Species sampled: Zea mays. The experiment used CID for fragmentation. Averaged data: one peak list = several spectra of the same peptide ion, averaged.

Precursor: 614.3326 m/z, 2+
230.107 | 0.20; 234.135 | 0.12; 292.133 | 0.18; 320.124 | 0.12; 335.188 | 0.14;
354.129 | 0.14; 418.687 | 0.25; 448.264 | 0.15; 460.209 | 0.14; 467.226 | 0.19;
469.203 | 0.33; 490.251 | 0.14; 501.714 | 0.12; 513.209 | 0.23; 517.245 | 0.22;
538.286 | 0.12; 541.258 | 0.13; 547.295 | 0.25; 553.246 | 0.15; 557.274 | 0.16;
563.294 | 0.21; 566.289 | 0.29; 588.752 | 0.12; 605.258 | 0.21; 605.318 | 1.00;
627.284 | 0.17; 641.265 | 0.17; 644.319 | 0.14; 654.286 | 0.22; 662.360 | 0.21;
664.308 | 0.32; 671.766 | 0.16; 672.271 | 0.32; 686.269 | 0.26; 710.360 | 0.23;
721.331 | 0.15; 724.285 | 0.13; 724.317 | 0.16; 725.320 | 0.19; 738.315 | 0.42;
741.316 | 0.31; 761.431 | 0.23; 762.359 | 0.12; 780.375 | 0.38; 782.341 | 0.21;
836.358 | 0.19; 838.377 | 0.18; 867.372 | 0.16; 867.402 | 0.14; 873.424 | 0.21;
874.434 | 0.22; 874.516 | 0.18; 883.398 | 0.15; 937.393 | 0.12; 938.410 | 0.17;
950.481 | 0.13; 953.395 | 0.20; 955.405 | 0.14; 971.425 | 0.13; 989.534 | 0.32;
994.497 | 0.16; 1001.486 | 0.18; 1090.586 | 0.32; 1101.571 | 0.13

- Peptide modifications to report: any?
  No, nothing to report.

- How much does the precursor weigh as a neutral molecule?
  1226.651 Da. Working: subtract the proton mass 1.00728 from the m/z, then multiply by 2.

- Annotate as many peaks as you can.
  [(605.318, "p-18^2+"), (780.375, "b7"), (989.534, "y9"), (1090.586, "y10"), (566.289, "b5"), (761.431, "y7"), (563.294, "y5"), (662.360, "y6"), (467.226, "b4"), (874.516, "y8"), (994.497, "b9"), (448.264, "y4"), (354.129, "b3"), (335.188, "y3"), (541.258, "b10^2+"), (538.286, "a5"), (234.135, "y2"), (762.359, "b7-18")]

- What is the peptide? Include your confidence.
  HTDLVVDLTSK (0.99)

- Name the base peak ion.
  m/z 605.318: p-18^2+, the whole peptide after loss of water.

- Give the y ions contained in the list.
  y2, y3, y4, y5, y6, y7, y8, y9 and y10.